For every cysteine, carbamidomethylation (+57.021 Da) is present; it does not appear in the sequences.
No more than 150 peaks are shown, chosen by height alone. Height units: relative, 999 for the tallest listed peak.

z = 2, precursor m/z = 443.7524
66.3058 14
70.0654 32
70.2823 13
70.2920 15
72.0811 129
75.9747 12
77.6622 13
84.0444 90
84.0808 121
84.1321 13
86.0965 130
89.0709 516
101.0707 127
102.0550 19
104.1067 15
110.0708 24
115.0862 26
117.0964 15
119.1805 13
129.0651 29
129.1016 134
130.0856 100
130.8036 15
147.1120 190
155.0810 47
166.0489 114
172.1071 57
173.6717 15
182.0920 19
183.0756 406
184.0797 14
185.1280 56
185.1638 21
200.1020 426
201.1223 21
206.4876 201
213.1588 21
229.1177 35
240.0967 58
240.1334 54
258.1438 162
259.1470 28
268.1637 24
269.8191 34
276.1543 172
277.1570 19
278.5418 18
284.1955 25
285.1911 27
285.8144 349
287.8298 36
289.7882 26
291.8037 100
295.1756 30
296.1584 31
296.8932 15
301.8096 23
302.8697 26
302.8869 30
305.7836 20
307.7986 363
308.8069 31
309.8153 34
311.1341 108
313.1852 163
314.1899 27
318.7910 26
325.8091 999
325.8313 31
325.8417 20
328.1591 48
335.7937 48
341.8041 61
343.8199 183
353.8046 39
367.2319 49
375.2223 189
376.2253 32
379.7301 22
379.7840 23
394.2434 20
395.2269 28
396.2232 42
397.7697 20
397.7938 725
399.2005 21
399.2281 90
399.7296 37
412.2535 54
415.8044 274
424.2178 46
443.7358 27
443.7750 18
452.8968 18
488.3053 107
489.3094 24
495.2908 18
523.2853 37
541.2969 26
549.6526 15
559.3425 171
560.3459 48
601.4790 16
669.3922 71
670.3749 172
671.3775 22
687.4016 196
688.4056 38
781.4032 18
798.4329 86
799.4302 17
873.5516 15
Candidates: {"AQQALVQ[+0.9840]K": 0.99}
Modified residues: deamidation on Q7 | Calculated mass: 885.4920 Da | Precursor mass error: -2.0 ppm | Bonds covered: 6 of 7 | Source protein: ATP synthase peripheral stalk subunit b, mitochondrial (Atp5pb, Q9CQQ7) | Position in protein: 155-162 | Measured neutral mass: 885.490 Da | Residues whose order the peaks leave open: A1-Q2
Identified fragments: [(147.1120, "y1"), (276.1543, "y2"), (375.2223, "y3"), (488.3053, "y4"), (559.3425, "y5"), (687.4016, "y6"), (200.1020, "b2"), (328.1591, "b3"), (399.2005, "b4"), (129.1016, "y1-H2O"), (130.0856, "y1-NH3"), (258.1438, "y2-H2O"), (670.3749, "y6-NH3"), (798.4329, "y7-NH3"), (182.0920, "b2-H2O"), (183.0756, "b2-NH3"), (311.1341, "b3-NH3"), (172.1071, "a2"), (284.1955, "int ALV"), (313.1852, "int QAL"), (412.2535, "int QALV"), (72.0811, "Imm-V"), (84.0444, "Imm-Q-NH3"), (84.0808, "Imm-K-NH3"), (86.0965, "Imm-L/I"), (101.0707, "Imm-Q"), (184.0797, "b2-NH3 isotope"), (259.1470, "y2-H2O isotope"), (277.1570, "y2 isotope"), (314.1899, "int QAL isotope"), (376.2253, "y3 isotope"), (489.3094, "y4 isotope"), (560.3459, "y5 isotope"), (671.3775, "y6-NH3 isotope"), (688.4056, "y6 isotope"), (799.4302, "y7-NH3 isotope")]

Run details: The sample is from Mus musculus. Sample conditions: treatment: anti-DBT antibody pull-down. For digestion, trypsin was used. Fragment spectra were generated by HCD and measured on Q Exactive.